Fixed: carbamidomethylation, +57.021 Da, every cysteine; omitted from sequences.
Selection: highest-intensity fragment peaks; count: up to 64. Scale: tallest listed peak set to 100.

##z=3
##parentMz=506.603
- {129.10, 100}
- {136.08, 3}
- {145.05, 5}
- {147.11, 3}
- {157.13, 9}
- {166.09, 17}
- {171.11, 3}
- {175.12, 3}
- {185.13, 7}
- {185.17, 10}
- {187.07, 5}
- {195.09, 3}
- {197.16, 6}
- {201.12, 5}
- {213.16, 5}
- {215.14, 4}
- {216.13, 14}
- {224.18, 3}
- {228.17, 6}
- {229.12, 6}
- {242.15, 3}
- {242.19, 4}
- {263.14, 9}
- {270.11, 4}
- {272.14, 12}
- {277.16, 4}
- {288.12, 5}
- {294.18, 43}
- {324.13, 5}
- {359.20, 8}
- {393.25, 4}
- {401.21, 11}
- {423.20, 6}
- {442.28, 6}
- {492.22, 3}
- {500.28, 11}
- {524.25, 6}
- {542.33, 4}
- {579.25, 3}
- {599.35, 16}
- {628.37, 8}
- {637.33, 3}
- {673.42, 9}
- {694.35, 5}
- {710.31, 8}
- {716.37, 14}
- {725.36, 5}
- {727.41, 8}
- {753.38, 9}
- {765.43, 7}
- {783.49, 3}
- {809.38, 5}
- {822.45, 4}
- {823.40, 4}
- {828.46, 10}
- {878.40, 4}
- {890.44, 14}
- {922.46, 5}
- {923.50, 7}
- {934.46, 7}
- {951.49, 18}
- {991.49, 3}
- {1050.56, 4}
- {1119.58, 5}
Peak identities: [(294.18, "y2"), (951.49, "b9"), (166.09, "y1"), (890.44, "y8"), (753.38, "y7"), (628.37, "b6"), (923.50, "a9"), (934.46, "b9-NH3"), (765.43, "b7"), (423.20, "int. VHGE"), (1119.58, "b11-H2O"), (288.12, "int. DAT"), (324.13, "int. HGE"), (822.45, "b8"), (270.11, "int. DAT-H2O"), (277.16, "y2-NH3"), (242.19, "b2"), (1050.56, "b10"), (224.18, "b2-H2O")]
Best hit: KLDATVHGEVSSKF (prob. 0.99)
PTMs: none; Intensity explained: 31%; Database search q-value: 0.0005; Protein match: Protein disulfide-isomerase 2 (pdi-2, Q17770); Position in protein: 80-93; Termini: one end was not made by the enzyme

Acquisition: The sample was prepared from Caenorhabditis elegans. Recorded for this sample: strain: syp-4::ha(ie29); gfp::cosa-1(meIs8); genotype: HA-tagged SYP-4, GFP-tagged COSA-1; material: meiotic nuclei from germline; time: young adult (48 hours after L1); medium: peptone-enriched nematode growth medium with E. coli OP50; treatment: bait: anti-HA antibody (SYP-4::HA); extract: anti-HA immunoprecipitation, in-gel digestion. Proteolysis was carried out with chymotrypsin.